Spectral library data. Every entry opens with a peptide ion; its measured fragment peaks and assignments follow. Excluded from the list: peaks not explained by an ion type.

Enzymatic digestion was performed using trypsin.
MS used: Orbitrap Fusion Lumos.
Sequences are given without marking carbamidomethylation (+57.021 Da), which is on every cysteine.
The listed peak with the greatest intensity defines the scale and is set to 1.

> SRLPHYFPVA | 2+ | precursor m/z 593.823
110.071|0.127 <imm. H>
120.081|0.041 <imm. F>
136.076|0.175 <imm. Y>
169.133|0.265 <internal PV-CO>
189.123|0.039 <y2>
197.128|0.260 <internal PV>
217.132|0.023 <internal FP-CO>
227.114|0.019 <b2-NH3>
235.118|0.015 <internal PH>
244.140|0.027 <b2>
245.128|0.035 <internal FP>
286.176|0.372 <y3>
301.130|0.020 <internal HY>
344.196|0.021 <internal FPV>
357.223|0.034 <b3>
433.243|0.070 <y4>
454.277|0.017 <b4>
563.340|0.170 <a5>
574.311|0.012 <b5-NH3>
591.335|0.685 <b5>
726.403|0.262 <a6>
737.367|0.012 <b6-NH3>
754.398|0.688 <b6>
873.472|0.644 <a7>
883.461|0.023 <b7-H2O>
884.440|0.025 <b7-NH3>
901.466|1.000 <b7>
970.517|0.025 <a8>
998.518|0.221 <b8>
1069.594|0.038 <a9>
1097.584|0.043 <b9>
1186.632|0.039 <prec>
Est. probability: 99%

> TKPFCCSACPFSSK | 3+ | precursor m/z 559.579
120.081|0.047 <imm. F>
129.102|0.588 <y1-H2O>
133.043|0.316 <imm. C(cam)>
147.112|0.046 <y1>
212.139|0.069 <b2-H2O>
230.149|0.152 <b2>
234.144|0.089 <y2>
314.147|0.043 <internal PFS-H2O>
321.176|0.267 <y3>
332.160|0.062 <internal PFS>
405.158|0.219 <internal PFC>
468.245|0.134 <y4>
547.284|0.096 <y5-H2O>
565.296|1.000 <y5>
708.305|0.077 <y6-NH3>
725.326|0.344 <y6>
796.369|0.174 <y7>
1043.428|0.085 <y9>
1203.452|0.091 <y10>
Est. probability: 99%